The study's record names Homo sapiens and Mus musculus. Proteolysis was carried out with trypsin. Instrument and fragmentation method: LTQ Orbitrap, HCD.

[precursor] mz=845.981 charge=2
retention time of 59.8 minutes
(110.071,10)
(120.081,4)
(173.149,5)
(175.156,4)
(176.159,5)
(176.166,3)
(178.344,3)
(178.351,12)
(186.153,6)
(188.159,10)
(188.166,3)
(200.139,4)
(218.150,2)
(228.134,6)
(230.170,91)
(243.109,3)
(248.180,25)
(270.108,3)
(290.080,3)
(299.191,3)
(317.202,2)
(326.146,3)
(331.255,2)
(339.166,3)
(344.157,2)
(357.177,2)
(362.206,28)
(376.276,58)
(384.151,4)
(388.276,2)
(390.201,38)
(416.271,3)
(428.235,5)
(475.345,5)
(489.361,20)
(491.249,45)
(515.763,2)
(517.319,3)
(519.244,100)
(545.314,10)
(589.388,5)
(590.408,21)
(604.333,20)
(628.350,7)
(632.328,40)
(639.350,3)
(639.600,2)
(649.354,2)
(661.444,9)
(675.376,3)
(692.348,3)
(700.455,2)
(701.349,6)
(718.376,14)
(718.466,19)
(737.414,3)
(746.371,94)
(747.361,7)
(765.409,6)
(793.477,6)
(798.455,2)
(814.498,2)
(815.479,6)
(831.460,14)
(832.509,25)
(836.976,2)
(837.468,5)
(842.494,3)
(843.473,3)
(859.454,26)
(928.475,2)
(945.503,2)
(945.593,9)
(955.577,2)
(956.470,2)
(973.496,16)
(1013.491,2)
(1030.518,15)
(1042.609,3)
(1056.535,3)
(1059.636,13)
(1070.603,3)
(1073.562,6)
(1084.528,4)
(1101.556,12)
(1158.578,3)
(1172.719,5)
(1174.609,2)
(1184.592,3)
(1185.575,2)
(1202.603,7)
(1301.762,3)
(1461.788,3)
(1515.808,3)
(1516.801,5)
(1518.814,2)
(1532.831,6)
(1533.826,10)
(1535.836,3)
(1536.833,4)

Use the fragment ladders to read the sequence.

In neutral form, the 2+ precursor at m/z 845.981 has a mass of 1689.947 Da.

y fragments, read from the C-terminus, starting with one water and one proton (19.018):
y1 376.276: +357.258 = K(+229.16)
y2 489.361: +113.085 = L/I
y3 590.408: +101.047 = T
y4 661.444: +71.036 = A
y5 718.466: +57.022 = G
y6 832.509: +114.043 = N
y7 945.593: +113.084 = L/I
y8 1059.636: +114.043 = N
y9 1172.719: +113.083 = L/I
y10 1301.762: +129.043 = E
Step from the final y ion to the whole peptide (MH+): 389.19 = C(+57.02) with the terminal +229.16

b ladder, read from the N-terminal end, beginning with a proton (1.007):
b1 390.201: +389.194 = C(+57.02) with the terminal +229.16
b2 519.244: +129.043 = E
b3 632.328: +113.084 = L/I
b4 746.371: +114.043 = N
b5 859.454: +113.083 = L/I
b6 973.496: +114.042 = N
b7 1030.518: +57.022 = G
b8 1101.556: +71.038 = A
b9 1202.603: +101.047 = T
Gap between the last b ion and the whole peptide (MH+, less water): 470.34 = maybe K(+229.16) + L/I; order not shown

The match is the peptide (+229.16)-C(+57.02)EININGATLK(+229.16). Its calculated mass is 1689.949 Da. The ladders do not distinguish L from I.

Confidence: near certain, 99%
Peak assignments: 200.14 (int IN-CO), 228.13 (int IN), 230.17 (cleaved tag), 243.11 (int NGA), 339.17 (int EIN-H2O), 344.16 (int NGAT), 357.18 (int EIN), 362.21 (a1+), 376.28 (y1+), 390.20 (b1+), 489.36 (y2+), 491.25 (a2+), 519.24 (b2+), 590.41 (y3+), 604.33 (a3+), 632.33 (b3+), 661.44 (y4+), 700.46 (y5-H2O+), 718.38 (a4+), 718.47 (y5+), 746.37 (b4+), 814.50 (y6-H2O+), 815.48 (y6-NH3+), 831.46 (a5+), 832.51 (y6+), 836.98 (prec-H2O++), 837.47 (prec-NH3++), 859.45 (b5+), 945.50 (a6+), 945.59 (y7+), 956.47 (b6-NH3+), 973.50 (b6+), 1013.49 (b7-NH3+), 1030.52 (b7+), 1042.61 (y8-NH3+), 1059.64 (y8+), 1073.56 (a8+), 1084.53 (b8-NH3+), 1101.56 (b8+), 1172.72 (y9+), 1174.61 (a9+), 1184.59 (b9-H2O+), 1185.58 (b9-NH3+), 1202.60 (b9+), 1301.76 (y10+)